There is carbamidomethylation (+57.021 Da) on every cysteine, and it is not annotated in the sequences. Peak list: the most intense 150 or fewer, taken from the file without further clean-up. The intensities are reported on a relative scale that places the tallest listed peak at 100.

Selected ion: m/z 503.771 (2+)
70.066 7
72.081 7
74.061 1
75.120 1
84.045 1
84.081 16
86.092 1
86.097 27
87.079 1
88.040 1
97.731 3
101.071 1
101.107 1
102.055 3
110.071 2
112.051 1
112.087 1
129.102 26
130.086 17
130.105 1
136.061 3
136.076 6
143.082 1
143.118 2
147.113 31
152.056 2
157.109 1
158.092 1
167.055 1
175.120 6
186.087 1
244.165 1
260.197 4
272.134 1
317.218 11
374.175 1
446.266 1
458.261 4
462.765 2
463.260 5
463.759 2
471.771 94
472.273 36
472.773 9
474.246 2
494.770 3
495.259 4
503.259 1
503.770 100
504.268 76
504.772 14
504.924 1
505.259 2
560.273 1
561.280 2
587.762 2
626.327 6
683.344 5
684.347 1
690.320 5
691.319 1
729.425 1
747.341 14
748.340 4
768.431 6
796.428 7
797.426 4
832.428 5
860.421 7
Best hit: RGM[Oxidation]TVEGLK (99%)
Modified residues: oxidation on M3 | Formula: C41H75N13O14S | Monoisotopic mass: 1005.5277 Da | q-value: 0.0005 | Precursor neutral mass: 1005.527 Da
Marked peaks:
y1	147.113
y2	260.197
y3	317.218
y4	446.266
b5	561.280
b6	690.320
b7	747.341
b7(2+)	374.175
b8	860.421
y1-18	129.102
y1-17	130.086
y8-18	832.428
b5-18(2+)	272.134
b6-64	626.327
b7-64	683.344
b8-64	796.428
precursor-64(2+)	471.771
precursor-18(2+)	494.770
precursor-17(2+)	495.259
precursor(2+)	503.770
imm. V	72.081
imm. T	74.061
imm. E-18	84.045
imm. K-17	84.081
imm. L/I	86.097
imm. K	101.107
imm. E	102.055
imm. R-17	112.087
y1-18 M+1	130.105
precursor-64(2+) M+1	472.273
precursor-64(2+) M+2	472.773
precursor(2+) M+1	504.268
precursor(2+) M+2	504.772
b7-64 M+1	684.347
b6 M+1	691.319
b7 M+1	748.340
b8-64 M+1	797.426

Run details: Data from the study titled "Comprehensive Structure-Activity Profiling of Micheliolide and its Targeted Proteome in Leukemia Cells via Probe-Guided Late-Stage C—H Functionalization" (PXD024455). Sample from Homo sapiens. Sample conditions: strain: M9-ENL1; material: cell lysate; extract: neutravidin pull-down with biotinylated micheliolide probe. The peptides come from proteins digested with trypsin. Instrument used: Q Exactive Plus. Fragmentation used: HCD.